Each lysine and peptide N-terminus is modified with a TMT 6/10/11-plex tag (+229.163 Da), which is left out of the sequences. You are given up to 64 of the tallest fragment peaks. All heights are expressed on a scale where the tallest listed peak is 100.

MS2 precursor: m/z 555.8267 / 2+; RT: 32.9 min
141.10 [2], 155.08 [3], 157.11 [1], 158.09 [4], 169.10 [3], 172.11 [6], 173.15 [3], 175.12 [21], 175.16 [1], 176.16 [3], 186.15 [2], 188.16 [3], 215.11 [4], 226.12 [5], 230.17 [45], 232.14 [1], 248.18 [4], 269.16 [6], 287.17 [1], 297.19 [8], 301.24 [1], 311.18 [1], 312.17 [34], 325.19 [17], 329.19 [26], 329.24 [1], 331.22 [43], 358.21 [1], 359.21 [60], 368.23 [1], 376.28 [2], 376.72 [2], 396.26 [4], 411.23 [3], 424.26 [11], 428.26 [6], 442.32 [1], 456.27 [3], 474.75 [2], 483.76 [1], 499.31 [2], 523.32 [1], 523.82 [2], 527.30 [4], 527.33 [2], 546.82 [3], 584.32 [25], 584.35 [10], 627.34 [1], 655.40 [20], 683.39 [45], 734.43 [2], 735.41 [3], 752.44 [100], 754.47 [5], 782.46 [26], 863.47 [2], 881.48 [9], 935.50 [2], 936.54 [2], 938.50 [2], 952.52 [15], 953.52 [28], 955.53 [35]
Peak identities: 175.12 (y1 +R); 232.14 (y2 +G); 329.19 (y3 +P); 428.26 (y4 +V); 527.33 (y5 +V); 584.35 (y6 +G); 752.44 (y8 +PA); 376.72 (y8++); 359.21 (b1 +E); 456.27 (b2 +P); 527.30 (b3 +A); 584.32 (b4 +G); 683.39 (b5 +V); 782.46 (b6 +V); 936.54 (b8 +PG); 157.11 (y1-H2O); 158.09 (y1-NH3); 215.11 (y2-NH3); 311.18 (y3-H2O); 312.17 (y3-NH3); 411.23 (y4-NH3); 735.41 (y8-NH3); 331.22 (a1); 499.31 (a3); 655.40 (a5); 754.47 (a6); 546.82 (precursor-H2O++); 141.10 (internal-PA-CO); 155.08 (internal-PG); 169.10 (internal-PA); 226.12 (internal-PAG); 325.19 (internal-PAGV); 424.26 (internal-PAGVV); 230.17 (cleaved tag)
Proposed peptides:
  EPAGVVPGR (very strong, 99%)
Formula: C46[13C]4H84N13[15N]O14
Calculated mass: 1109.6396 Da
Precursor mass error: -0.7 ppm
Intensity explained: 78%
Organism: Drosophila melanogaster

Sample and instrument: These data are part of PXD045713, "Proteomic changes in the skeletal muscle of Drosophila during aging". Sampled organism(s): Drosophila melanogaster. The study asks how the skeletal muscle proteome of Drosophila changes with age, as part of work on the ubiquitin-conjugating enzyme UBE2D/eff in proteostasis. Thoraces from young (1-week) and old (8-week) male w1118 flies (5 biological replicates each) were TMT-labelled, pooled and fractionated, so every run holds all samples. Sample details: run type: fraction series; strain: w1118; material: thorax (skeletal muscle), male; mixed conditions: age 1 week and 8 weeks; fraction: 6. The proteins had been digested by trypsin. Instrument: Orbitrap Fusion, HCD.